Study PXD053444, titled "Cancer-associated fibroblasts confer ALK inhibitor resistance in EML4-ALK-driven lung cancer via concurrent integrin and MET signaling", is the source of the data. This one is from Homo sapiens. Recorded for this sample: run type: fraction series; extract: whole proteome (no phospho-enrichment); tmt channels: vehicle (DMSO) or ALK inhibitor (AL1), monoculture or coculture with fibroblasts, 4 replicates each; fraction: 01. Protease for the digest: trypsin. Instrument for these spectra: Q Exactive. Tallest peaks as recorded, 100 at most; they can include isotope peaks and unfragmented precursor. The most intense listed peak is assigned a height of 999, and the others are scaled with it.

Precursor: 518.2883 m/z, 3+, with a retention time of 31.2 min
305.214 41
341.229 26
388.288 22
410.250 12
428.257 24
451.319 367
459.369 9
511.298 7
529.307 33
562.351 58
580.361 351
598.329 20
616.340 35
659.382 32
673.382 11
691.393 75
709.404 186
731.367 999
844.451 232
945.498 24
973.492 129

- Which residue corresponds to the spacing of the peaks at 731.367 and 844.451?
  Between the peaks lies a gap of 113.084, matching leucine or isoleucine (L/I), for which the residue mass is 113.084.

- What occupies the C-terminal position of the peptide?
  Residue: lysine (K).

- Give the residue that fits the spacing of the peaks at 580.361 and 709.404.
  Peak-to-peak difference 129.043; matches glutamate (E), residue mass 129.043.

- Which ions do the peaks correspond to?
  305.214 cleaved tag; 341.229 b3; 410.250 b4-18; 428.257 b4; 451.319 y1; 511.298 b5-18; 529.307 b5; 562.351 y2-18; 580.361 y2; 598.329 b6-18; 616.340 b6; 691.393 y3-18; 709.404 y3; 731.367 b7; 844.451 b8; 945.498 a9; 973.492 b9

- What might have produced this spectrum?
  RLASTSDIEEK(tmtpro), probability 99%

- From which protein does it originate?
  Protein phosphatase 1 regulatory subunit 12A (PPP1R12A, O14974), residues 504 to 514.

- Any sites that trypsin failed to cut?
  1 left uncut: after R1.

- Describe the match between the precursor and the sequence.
  The computed m/z is 518.2882; the error is therefore +0.1 ppm.

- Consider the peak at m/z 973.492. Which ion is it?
  m/z 973.492 is b9: the first 9 residues (RLASTSDIE), charge 1+.